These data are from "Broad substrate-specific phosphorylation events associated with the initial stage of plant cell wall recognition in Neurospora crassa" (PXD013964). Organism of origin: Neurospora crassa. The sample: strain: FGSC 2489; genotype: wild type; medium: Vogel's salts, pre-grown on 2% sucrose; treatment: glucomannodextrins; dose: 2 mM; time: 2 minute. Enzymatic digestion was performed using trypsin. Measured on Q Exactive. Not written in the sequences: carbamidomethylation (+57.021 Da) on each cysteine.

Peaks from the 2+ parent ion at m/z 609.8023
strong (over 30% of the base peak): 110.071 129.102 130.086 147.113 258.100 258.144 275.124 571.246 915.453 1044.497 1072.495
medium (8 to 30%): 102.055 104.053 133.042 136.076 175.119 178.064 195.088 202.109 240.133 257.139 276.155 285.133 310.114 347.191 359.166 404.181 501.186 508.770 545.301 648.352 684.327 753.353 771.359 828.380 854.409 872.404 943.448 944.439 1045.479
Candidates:
* SDRPDLSTAEK, 99%
Elemental formula: C49H83N15O21
Calculated monoisotopic mass: 1217.5888 Da
Mass error: +1.0 ppm
Backbone bonds with an ion: 8 of 10
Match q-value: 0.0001
Taxon: Neurospora crassa
Measured neutral mass: 1217.590 Da
Residues whose order the peaks leave open: S1-D2, P4-D5
Peak labels: {"129.102": "y1-H2O+", "147.113": "y1+", "130.086": "y1-NH3+", "571.246": "b5+", "258.144": "y2-H2O+", "1072.495": "b10+", "1044.497": "a10+", "915.453": "a9+", "943.448": "b9+", "359.166": "b3+", "684.327": "b6+", "102.055": "E immonium", "872.404": "b8+", "854.409": "b8-H2O+", "508.770": "y9++", "771.359": "b7+", "276.155": "y2+", "347.191": "y3+", "753.353": "b7-H2O+", "648.352": "y6+"}